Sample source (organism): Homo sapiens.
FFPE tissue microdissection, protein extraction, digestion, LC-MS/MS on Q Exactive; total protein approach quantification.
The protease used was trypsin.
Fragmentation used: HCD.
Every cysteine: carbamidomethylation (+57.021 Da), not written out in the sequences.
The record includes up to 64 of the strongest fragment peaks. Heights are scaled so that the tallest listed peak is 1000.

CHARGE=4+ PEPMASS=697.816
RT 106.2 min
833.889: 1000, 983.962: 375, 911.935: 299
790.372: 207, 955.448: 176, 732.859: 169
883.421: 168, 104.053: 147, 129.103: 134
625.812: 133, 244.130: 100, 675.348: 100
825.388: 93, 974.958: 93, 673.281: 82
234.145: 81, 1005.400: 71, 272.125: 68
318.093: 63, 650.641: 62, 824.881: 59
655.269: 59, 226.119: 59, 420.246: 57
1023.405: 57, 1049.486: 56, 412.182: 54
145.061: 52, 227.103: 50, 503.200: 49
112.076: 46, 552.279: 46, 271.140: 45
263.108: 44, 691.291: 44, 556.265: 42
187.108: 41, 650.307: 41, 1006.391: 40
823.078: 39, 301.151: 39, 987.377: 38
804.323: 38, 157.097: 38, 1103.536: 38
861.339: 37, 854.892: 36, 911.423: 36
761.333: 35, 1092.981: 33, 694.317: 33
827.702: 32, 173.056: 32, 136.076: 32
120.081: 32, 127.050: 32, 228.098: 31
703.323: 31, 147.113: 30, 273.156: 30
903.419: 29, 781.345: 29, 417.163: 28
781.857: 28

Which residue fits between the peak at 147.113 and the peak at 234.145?
The peaks are 87.032 apart, matching serine (S) with residue mass 87.032.

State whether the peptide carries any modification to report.
Yes, the peptide has deamidation on N1.

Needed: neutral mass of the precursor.
That works out to 2787.235 Da: (m/z − 1.00728) × 4.

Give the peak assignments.
104.053 M immonium, 120.081 F immonium, 129.103 y_1-H2O, 145.061 a_2, 147.113 y_1, 157.097 GV internal, 173.056 b_2, 187.108 VS internal, 234.145 y_2, 244.130 a_3, 272.125 b_3, 301.151 GSGV internal, 318.093 SDD internal, 412.182 b_5-H2O, 417.163 VSDD internal, 420.246 y_4, 552.279 y_10++, 556.265 y_15+++, 625.812 y_11++, 673.281 b_8-H2O, 675.348 y_12++, 691.291 b_8, 732.859 y_13++, 781.857 y_14-NH3++, 790.372 y_14++, 804.323 b_9-H2O, 824.881 y_15-H2O++, 825.388 y_15-H2O++ isotope, 833.889 y_15++, 861.339 b_10-H2O, 883.421 y_16++, 903.419 y_17-NH3++, 911.935 y_17++, 955.448 y_18++, 974.958 y_19-H2O++, 983.962 y_19++, 1005.400 b_12-H2O, 1006.391 b_12-NH3, 1023.405 b_12, 1049.486 y_20++, 1103.536 y_10

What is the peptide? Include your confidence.
N(deam)GVGTSSSMGSGVSDDVFSSSRHESVSK
Match confidence: secure, 99%

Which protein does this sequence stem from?
Desmoplakin (DSP, P15924), residues 2565 to 2592.

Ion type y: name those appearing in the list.
y1, y2, y4, y10, y11, y12, y13, y14, y15, y16, y17, y18, y19 and y20.

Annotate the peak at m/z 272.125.
m/z: 272.125 | Ion: b_3 | Description: the first 3 residues (NGV), charge 1+